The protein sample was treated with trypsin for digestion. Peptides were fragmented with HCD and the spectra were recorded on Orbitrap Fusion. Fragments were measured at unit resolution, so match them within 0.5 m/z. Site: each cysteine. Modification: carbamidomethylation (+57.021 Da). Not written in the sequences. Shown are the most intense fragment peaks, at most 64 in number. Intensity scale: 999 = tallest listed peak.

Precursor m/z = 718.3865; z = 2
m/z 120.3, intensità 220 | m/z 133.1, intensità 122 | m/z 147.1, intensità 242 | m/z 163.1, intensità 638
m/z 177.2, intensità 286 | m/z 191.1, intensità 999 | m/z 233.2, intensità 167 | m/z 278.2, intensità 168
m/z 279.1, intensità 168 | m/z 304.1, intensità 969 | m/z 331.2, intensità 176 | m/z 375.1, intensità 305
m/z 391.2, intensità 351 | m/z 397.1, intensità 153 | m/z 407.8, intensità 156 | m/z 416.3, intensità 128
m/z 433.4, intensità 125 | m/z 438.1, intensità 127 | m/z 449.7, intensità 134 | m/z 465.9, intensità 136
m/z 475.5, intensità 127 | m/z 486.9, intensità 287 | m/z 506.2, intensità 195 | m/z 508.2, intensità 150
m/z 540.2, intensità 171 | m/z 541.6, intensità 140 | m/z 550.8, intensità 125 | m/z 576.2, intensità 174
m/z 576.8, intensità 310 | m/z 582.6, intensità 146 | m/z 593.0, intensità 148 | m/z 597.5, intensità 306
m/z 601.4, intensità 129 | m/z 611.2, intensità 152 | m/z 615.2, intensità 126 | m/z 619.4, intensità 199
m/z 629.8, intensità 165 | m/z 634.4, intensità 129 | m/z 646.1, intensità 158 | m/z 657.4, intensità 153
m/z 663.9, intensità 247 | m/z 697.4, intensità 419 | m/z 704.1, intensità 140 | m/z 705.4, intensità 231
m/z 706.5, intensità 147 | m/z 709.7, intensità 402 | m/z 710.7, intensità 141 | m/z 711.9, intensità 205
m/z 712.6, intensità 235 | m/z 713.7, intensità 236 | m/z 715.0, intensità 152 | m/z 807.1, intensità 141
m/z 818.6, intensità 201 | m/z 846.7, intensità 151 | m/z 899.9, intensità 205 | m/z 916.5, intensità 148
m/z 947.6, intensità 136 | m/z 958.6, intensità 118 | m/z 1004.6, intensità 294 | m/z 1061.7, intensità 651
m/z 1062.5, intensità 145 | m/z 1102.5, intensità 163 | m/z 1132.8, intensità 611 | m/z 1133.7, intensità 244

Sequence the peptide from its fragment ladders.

The neutral mass calculated from the precursor m/z 718.3865 and charge 2+ is 1434.758 Da.

y series | from C-terminus | start H2O + H+ (19.018):
y1 147.1: +128.1 = K/Q
y2 278.2: +131.1 = M
y3 391.2: +113.0 = L/I
y4 506.2: +115.0 = D
y5 619.4: +113.2 = L/I
y7 846.7: +227.3 = perhaps A + R, or K/Q + V, or L/I + N (order unknown)
y8 947.6: +100.9 = T
y9 1004.6: +57.0 = G
y10 1061.7: +57.1 = G
y11 1132.8: +71.1 = A
How far from the last y ion to MH+? 303.0 = perhaps F + R, or M(+15.99) + R (order unknown)

The b series is read from the N-terminus and starts from a proton (1.007):
b 191.1: +190.1 = a gap (residues unknown)
b 304.1: +113.0 = L/I
b 375.1: +71.0 = A

Putting the steps together: [190.1 Da]LAGGT[227.3 Da]LDLM(K/Q). This is not a full sequence. I and L are not distinguished.

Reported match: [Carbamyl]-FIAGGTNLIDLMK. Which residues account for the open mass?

190.1 Da is [Carbamyl]-F, whose residues add up to 190.074.
227.3 Da is NL, whose residues add up to 227.127.
Peptide mass: 1434.754 Da (calculated).

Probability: 0.85
Assignments:
y1+	147.1
y2+	278.2
y3+	391.2
y4+	506.2
y5+	619.4
y7+	846.7
y8+	947.6
y9+	1004.6
y10+	1061.7
y11+	1132.8
b1+	191.1
b2+	304.1
b3+	375.1
y5-H2O+	601.4
a1+	163.1
prec-H2O++	709.7
F immonium	120.3
y10+ 13C	1062.5
y11+ 13C	1133.7